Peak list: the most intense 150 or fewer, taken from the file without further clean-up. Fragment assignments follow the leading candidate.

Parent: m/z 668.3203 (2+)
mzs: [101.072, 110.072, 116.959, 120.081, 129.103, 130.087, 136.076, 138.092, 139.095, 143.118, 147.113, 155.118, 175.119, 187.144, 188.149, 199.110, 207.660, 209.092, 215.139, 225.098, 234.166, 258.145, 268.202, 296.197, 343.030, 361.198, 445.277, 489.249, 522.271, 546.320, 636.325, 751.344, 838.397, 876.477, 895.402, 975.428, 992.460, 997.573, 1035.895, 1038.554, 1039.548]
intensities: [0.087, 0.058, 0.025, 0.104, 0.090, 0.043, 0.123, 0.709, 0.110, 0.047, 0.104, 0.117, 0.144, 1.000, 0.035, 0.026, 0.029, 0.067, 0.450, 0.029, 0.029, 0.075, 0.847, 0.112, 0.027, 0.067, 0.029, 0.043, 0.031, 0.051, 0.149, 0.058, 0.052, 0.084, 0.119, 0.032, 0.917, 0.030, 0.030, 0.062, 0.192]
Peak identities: 175.119 is y1+ +R, 361.198 is y2+ +W, 489.249 is y3+ +Q, 636.325 is y4+ +F, 751.344 is y5+ +D, 838.397 is y6+ +S, 895.402 is y7+ +G, 992.460 is y8+ +P, 215.139 is b2+ +TL, 975.428 is b9+, 187.144 is a2+, 101.072 is immonium Q, 120.081 is immonium F, 188.149 is a2+ isotope
Top hit: TLEPGSDFQWR [99%]
Modified residues: none
Chemical formula: C60H86N16O19
Precursor mass error: +0.4 ppm
Share of listed intensity explained: 51%
Cleavages seen: 9 of 10
From protein: Glutamate synthase [NADPH] large chain (gltA, P39812)
Position in protein: 783-793
Organism: Bacillus subtilis
Neutral mass: 1334.626 Da
Residues the ladder does not order: T1-L2

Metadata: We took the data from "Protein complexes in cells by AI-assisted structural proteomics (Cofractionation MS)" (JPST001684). The sample was obtained from Bacillus subtilis subsp. subtilis str. 168. Recorded for this sample: strain: 168. Protease: trypsin. The measurements were made on Q Exactive.